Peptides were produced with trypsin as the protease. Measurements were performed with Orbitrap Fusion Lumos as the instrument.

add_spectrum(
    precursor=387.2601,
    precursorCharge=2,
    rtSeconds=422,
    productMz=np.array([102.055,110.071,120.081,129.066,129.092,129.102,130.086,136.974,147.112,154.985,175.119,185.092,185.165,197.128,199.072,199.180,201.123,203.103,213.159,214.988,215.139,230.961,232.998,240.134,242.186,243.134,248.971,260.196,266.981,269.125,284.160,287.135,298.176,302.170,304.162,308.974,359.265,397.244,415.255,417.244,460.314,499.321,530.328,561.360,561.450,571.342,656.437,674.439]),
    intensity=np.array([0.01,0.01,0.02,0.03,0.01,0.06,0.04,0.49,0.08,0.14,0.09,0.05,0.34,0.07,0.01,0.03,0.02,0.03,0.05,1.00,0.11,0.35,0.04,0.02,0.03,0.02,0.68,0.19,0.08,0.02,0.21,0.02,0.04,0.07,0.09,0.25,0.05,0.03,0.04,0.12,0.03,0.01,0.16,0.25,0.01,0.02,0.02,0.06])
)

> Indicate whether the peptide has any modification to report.
No modifications to list.

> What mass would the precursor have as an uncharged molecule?
Neutral mass: 772.506 Da; formula: (m/z − 1.00728) × 2.

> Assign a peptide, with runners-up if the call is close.
VITTVLK
Reliability: almost certain, 99%

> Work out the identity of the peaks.
| m/z | ion |
|---|---|
| 129.102 | y1-H2O |
| 130.086 | y1-NH3 |
| 147.112 | y1 |
| 185.165 | a2 |
| 213.159 | b2 |
| 242.186 | y2-H2O |
| 260.196 | y2 |
| 284.160 | int(TTV-H2O) |
| 302.170 | int(TTV) |
| 359.265 | y3 |
| 397.244 | b4-H2O |
| 415.255 | b4 |
| 460.314 | y4 |
| 561.360 | y5 |
| 656.437 | y6-H2O |
| 674.439 | y6 |